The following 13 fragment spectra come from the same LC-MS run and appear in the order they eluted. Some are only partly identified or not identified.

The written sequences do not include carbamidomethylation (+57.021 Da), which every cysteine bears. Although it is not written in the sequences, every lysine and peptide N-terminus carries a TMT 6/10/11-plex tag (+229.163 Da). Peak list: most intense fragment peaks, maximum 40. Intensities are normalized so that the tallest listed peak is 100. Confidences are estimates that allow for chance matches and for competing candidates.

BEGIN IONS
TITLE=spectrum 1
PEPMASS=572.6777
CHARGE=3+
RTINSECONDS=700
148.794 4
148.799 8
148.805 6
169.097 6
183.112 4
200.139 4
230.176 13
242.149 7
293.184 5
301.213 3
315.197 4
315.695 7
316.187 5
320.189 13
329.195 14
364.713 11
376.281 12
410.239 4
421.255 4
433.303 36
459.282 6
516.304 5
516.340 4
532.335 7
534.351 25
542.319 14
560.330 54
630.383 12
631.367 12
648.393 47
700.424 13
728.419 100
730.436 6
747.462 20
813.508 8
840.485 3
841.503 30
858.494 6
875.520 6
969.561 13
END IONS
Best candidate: ATGTPAIQVNTGK
ID confidence: 0.99
Labelled peaks:
169.097: internal-PA
301.213: b1
315.695: y4-H2O++
316.187: y4-NH3++
376.281: y1
433.303: y2
459.282: b3
516.340: y3-H2O
532.335: a4
534.351: y3
542.319: b4-H2O
560.330: b4
630.383: y4-H2O
631.367: y4-NH3
648.393: y4
700.424: a6
728.419: b6
730.436: y5-NH3
747.462: y5
813.508: a7
841.503: b7
858.494: y6-NH3
875.520: y6
969.561: b8

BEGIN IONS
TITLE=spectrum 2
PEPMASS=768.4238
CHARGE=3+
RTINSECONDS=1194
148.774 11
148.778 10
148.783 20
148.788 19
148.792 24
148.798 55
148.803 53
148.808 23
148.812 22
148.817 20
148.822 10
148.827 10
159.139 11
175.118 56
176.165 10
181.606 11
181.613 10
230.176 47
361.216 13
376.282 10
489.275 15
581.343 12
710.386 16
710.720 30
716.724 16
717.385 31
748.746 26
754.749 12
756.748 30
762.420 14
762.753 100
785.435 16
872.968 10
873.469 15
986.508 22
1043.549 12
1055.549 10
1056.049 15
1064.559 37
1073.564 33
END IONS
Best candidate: MQIDSKPEELDRLDR
ID confidence: 0.90
Labelled peaks:
175.118: y1
361.216: b1
489.275: b2
581.343: b6++
717.385: b4
762.420: prec-H2O+++
762.753: prec-NH3+++
785.435: y11-NH3++
872.968: b11++
873.469: b11++ isotope

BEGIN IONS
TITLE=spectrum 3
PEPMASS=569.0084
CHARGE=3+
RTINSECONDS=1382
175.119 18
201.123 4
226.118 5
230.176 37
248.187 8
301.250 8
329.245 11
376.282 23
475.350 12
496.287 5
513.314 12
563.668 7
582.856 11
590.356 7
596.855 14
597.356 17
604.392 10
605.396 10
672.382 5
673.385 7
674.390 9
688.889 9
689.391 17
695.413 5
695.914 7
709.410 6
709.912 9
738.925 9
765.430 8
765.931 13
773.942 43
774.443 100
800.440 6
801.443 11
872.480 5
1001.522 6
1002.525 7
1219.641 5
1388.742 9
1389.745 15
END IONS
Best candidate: VFNMNKPGALR
ID confidence: 0.99
Labelled peaks:
175.119: y1
301.250: a1
329.245: b1
496.287: y5-NH3
513.314: y5
590.356: b3
596.855: b6++
597.356: b6++ isotope
688.889: y10++
709.410: b9++
709.912: b9++ isotope

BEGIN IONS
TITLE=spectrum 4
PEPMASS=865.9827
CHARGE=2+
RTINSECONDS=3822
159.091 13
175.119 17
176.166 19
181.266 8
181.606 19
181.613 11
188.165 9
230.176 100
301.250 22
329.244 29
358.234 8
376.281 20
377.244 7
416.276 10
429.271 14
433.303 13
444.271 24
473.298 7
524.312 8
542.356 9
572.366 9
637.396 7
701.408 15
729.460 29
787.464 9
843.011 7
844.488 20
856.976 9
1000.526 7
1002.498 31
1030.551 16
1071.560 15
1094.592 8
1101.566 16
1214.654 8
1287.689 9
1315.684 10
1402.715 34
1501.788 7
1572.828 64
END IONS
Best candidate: FFITGTDTSVGK
ID confidence: 0.90
Labelled peaks:
376.281: y1
377.244: b1
416.276: y2-NH3
433.303: y2
524.312: b2
637.396: b3
856.976: prec-H2O++
1094.592: y9

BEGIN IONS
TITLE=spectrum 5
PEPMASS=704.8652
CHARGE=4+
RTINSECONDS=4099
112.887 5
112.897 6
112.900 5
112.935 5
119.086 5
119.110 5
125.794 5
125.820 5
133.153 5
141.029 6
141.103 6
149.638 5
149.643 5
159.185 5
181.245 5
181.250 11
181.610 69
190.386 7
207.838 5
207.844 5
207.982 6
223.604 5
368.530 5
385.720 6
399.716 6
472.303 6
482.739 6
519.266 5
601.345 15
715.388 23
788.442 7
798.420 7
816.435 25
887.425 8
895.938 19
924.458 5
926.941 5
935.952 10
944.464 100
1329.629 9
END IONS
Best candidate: ELENTIPGFTRPNHGYLESWAR
ID confidence: 0.90
Labelled peaks:
472.303: b2
482.739: y8-NH3++
519.266: y4
601.345: b3
715.388: b4
798.420: b5-H2O
816.435: b5
887.425: y15-NH3++
895.938: y15++
924.458: y7
935.952: y16-NH3++
944.464: y16++
1329.629: y11

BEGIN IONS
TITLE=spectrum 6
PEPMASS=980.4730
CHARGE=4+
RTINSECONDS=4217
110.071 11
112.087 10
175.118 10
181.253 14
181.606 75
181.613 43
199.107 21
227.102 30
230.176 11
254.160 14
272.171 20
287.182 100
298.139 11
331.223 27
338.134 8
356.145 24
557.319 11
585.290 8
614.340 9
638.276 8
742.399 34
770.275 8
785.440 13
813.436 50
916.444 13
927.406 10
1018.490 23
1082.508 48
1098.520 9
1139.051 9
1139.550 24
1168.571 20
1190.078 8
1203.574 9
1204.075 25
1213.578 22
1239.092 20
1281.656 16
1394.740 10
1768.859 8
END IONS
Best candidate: TPEGQAPEEIIMDQHEEIEAVEP[Oxidation]EASAEQVDPR
ID confidence: 0.75
Alternative assignments: TPEGQAPEEIIM[Oxidation]DQHEEIEAVEPEASAEQVDPR (0.10)
Labelled peaks for the first candidate:
110.071: imm(H)
112.087: imm(R-NH3)
175.118: y1
254.160: y2-H2O
272.171: y2
298.139: internal-APE
331.223: b1
338.134: internal-PEE-H2O
356.145: internal-PEE
557.319: b3
614.340: b4
742.399: b5
785.440: a6
813.436: b6
1082.508: b17++
1139.051: b18++
1139.550: b18++ isotope
1168.571: b9
1203.574: b19++
1204.075: b19++ isotope
1239.092: b20++
1281.656: b10
1394.740: b11
1768.859: b14

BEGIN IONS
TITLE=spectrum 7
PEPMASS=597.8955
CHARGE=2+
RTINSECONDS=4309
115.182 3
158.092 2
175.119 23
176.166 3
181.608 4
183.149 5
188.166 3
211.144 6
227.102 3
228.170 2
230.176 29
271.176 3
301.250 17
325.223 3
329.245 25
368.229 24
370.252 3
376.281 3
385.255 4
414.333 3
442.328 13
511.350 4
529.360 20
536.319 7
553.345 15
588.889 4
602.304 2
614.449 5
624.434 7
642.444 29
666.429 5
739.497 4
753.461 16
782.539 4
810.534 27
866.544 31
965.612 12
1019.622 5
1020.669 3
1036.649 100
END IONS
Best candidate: VISLPAPLR
ID confidence: 0.99
Labelled peaks:
158.092: y1-NH3
175.119: y1
183.149: internal-LP-CO
211.144: internal-LP
271.176: y2-NH3
301.250: a1
329.245: b1
368.229: y3-NH3
385.255: y3
414.333: a2
442.328: b2
511.350: b3-H2O
529.360: b3
536.319: y5-NH3
553.345: y5
588.889: prec-H2O++
614.449: a4
624.434: b4-H2O
642.444: b4
666.429: y6
739.497: b5
753.461: y7
782.539: a6
810.534: b6
866.544: y8
1020.669: b8

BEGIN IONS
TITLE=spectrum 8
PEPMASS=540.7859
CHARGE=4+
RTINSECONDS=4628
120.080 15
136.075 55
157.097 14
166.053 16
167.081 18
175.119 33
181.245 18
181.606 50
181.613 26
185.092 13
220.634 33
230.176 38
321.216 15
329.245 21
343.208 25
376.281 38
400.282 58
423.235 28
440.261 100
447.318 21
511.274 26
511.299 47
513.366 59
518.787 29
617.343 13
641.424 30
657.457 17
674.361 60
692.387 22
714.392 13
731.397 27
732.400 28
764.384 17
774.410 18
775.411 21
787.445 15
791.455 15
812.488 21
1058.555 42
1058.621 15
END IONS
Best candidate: VALQGNMDPSMLYAPPAR
ID confidence: 0.99
Labelled peaks:
136.075: imm(Y)
157.097: internal-PS-CO
167.081: internal-PS-H2O
175.119: y1
185.092: internal-PS
220.634: y4++
343.208: y3
400.282: b2
423.235: y4-NH3
440.261: y4
511.299: y5
513.366: b3
641.424: b4
674.361: y6
787.445: y7
812.488: b6
1058.555: b8

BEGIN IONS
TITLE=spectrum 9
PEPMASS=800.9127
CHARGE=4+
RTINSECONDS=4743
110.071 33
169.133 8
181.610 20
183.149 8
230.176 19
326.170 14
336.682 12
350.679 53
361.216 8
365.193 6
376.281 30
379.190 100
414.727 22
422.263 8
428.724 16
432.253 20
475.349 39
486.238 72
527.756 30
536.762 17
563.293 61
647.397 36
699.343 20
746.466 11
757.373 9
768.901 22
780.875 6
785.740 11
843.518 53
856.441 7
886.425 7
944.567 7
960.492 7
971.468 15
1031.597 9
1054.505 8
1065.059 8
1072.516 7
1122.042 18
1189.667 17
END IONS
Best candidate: MAMHGVDTPIDYLNSHGTSTPVGDVK
ID confidence: 0.99
Labelled peaks:
110.071: imm(H)
326.170: internal-PID
350.679: b4++
361.216: b1
376.281: y1
379.190: b5++
422.263: y6++
428.724: b6++
432.253: b2
475.349: y2
486.238: b7++
527.756: b8-H2O++
536.762: b8++
563.293: b3
647.397: y4
699.343: b11++
746.466: y5
757.373: b5
780.875: b12++
843.518: y6
856.441: b6
944.567: y7
971.468: b7
1031.597: y8
1054.505: b8-H2O
1065.059: y18++
1072.516: b8
1189.667: y10

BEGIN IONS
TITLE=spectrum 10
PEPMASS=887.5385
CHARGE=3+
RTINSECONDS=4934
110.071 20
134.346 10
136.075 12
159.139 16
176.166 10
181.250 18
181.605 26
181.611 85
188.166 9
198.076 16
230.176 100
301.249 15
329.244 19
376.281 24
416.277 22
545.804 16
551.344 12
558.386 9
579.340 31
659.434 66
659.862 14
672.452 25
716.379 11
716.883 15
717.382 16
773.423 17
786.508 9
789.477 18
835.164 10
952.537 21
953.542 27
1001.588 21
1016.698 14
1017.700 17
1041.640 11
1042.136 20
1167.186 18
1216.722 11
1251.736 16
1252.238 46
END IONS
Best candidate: VSYPIYHIDNIVKPVSK picked at isotope +1
ID confidence: 0.90
Labelled peaks:
110.071: imm(H)
136.075: imm(Y)
301.249: a1
329.244: b1
376.281: y1
416.277: b2
551.344: a3
558.386: y6++
579.340: b3
659.434: y4
716.379: b10++
716.883: b10++ isotope
717.382: b10++ 2nd isotope
789.477: b5
952.537: b6
953.542: b6 isotope
1016.698: y5
1017.700: y5 isotope

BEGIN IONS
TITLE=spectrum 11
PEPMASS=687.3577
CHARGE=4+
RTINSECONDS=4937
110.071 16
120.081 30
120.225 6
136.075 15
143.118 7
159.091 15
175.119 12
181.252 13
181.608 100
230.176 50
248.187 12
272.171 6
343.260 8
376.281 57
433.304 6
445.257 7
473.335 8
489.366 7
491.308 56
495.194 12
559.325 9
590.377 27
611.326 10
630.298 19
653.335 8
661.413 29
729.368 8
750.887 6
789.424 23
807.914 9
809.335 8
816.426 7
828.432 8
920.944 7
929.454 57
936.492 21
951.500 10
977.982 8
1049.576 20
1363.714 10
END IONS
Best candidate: ITESEFLWQHNQDPMAVDK
ID confidence: 0.99
Labelled peaks:
110.071: imm(H)
120.081: imm(F)
159.091: imm(W)
343.260: b1
376.281: y1
445.257: y6++
491.308: y2
495.194: internal-HNQD
590.377: y3
653.335: y14+++
661.413: y4
750.887: b10++
789.424: b5
807.914: b11++
920.944: b13-NH3++
929.454: b13++
936.492: b6
977.982: b14++
1049.576: b7
1363.714: b9

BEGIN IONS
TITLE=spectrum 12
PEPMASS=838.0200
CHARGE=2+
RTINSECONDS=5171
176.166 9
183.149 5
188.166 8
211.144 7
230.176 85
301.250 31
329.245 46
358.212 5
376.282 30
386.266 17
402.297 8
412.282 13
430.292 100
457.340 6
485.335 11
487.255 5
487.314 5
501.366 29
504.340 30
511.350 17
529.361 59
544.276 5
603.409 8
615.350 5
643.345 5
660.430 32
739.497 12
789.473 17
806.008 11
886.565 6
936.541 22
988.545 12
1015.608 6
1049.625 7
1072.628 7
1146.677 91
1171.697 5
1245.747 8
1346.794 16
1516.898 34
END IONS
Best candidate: VTVPLFEGVQK
ID confidence: 0.99
Labelled peaks:
183.149: internal-PL-CO
211.144: internal-PL
301.250: a1
329.245: b1
358.212: internal-PLF
376.282: y1
402.297: a2
412.282: b2-H2O
430.292: b2
487.255: internal-PLFE
487.314: y2-NH3
501.366: a3
504.340: y2
511.350: b3-H2O
529.361: b3
544.276: internal-PLFEG
603.409: y3
643.345: internal-PLFEGV
660.430: y4
739.497: b5
789.473: y5
886.565: b6
936.541: y6
1015.608: b7
1049.625: y7
1072.628: b8
1146.677: y8
1171.697: b9
1245.747: y9
1346.794: y10

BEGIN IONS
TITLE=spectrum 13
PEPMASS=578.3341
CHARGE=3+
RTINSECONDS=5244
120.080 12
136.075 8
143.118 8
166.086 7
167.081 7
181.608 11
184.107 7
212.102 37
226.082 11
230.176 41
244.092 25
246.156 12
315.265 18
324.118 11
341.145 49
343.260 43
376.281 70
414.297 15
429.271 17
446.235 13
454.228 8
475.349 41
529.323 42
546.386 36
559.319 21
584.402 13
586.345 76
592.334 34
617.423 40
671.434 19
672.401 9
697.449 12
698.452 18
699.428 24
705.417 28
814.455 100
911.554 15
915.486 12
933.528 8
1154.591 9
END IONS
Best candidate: AQYLIDQLLAEAR
ID confidence: 0.99
Labelled peaks:
136.075: imm(Y)
246.156: y2
446.235: y4
559.319: y5
592.334: b3
672.401: y6
705.417: b4
915.486: y8
933.528: b6

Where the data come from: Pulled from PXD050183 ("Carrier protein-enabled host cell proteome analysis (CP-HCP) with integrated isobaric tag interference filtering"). The sample originates from Escherichia coli. Conditions of this sample: strain: DH5-alpha; material: cell lysate digest; medium: LB broth. The protein sample was treated with trypsin for digestion. The peptide ions were fragmented by HCD; the mass spectrometer was Orbitrap Fusion.